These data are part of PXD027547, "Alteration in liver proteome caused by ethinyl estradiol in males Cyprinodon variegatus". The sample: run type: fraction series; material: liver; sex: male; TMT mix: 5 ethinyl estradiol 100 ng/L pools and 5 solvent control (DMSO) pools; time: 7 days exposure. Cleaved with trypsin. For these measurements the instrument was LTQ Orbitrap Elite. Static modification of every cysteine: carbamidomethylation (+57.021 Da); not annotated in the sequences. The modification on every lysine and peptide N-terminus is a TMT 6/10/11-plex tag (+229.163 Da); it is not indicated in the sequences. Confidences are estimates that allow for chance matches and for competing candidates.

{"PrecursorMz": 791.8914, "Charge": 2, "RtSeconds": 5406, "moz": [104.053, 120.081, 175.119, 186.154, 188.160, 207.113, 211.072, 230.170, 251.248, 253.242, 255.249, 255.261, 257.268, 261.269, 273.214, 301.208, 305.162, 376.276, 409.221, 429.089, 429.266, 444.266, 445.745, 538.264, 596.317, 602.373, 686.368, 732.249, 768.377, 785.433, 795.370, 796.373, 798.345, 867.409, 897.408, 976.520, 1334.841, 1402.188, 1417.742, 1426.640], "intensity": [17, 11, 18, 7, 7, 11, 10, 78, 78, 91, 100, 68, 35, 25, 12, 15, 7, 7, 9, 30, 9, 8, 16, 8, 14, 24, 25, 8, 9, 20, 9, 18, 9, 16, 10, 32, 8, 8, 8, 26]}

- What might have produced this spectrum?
  AQQEVMEESFR
Conf.: 99%

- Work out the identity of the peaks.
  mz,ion
104.053,imm M
120.081,imm F
175.119,y1
230.170,whole tag
273.214,a1
301.208,b1
305.162,y2-NH3
409.221,y3
429.266,b2
538.264,y4
686.368,b4
785.433,b5
798.345,y6
897.408,y7

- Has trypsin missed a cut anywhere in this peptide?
  It has none.